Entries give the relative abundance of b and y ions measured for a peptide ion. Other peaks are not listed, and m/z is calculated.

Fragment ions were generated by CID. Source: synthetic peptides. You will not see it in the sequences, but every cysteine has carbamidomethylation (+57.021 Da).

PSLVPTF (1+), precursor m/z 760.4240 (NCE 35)
267.134 6 y2
298.176 24 b3
364.187 100 y3
397.245 75 b4
463.255 7 y4
494.297 5 b5
576.339 3 y5
595.345 19 b6
663.371 2 y6

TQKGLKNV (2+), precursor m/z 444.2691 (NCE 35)
230.114 40 b2
232.129 14 y2
328.708 10 b6^2
329.716 8 y6^2
358.208 6 b3
360.224 13 y3
385.730 100 b7^2
393.745 13 y7^2
415.230 3 b4
473.308 3 y4
528.314 17 b5
530.330 33 y5
656.409 30 b6
658.425 67 y6
770.452 3 b7

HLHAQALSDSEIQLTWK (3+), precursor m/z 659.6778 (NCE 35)
251.150 2 b2
274.166 2 y4^2
294.156 7 b5^2
329.675 12 b6^2
333.192 12 y2
338.195 2 y5^2
386.217 22 b7^2
388.209 5 b3
394.737 5 y6^2
429.733 12 b8^2
434.240 22 y3
459.246 4 b4
487.246 25 b9^2
502.774 7 y8^2
530.762 23 b10^2
547.324 24 y4
560.288 4 y9^2
587.305 20 b5
595.283 100 b11^2
603.804 19 y10^2
651.826 33 b12^2
658.342 1 b6
675.382 28 y5
715.855 63 b13^2
759.894 2 y13^2
771.426 17 b7
772.397 51 b14^2
788.466 83 y6
795.412 7 y14^2
822.921 59 b15^2
858.458 14 b8
863.942 6 y15^2
915.960 13 b16^2
917.509 12 y7
920.484 5 y16^2
973.485 5 b9
1004.541 8 y8
1060.517 1 b10
1119.568 10 y9
1189.560 19 b11
1206.600 13 y10
1390.721 1 y12

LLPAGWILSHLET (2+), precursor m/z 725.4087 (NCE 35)
227.175 1 b2
499.251 2 y4
544.816 10 b10^2
586.283 4 y5
601.358 7 b11^2
612.325 78 y11^2
638.366 4 b6
665.880 100 b12^2
699.367 3 y6
751.450 3 b7
812.451 3 y7
864.534 4 b8
951.566 2 b9
998.531 1 y8
1055.552 3 y9
1088.625 5 b10
1201.709 7 b11
1223.642 8 y11
1330.752 1 b12

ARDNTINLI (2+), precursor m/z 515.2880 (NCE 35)
228.146 7 b2
245.186 8 y2
359.229 11 y3
393.199 8 b7^2
449.741 100 b8^2
457.215 1 b4
472.313 2 y4
558.263 3 b5
671.347 25 b6
785.390 22 b7
898.474 17 b8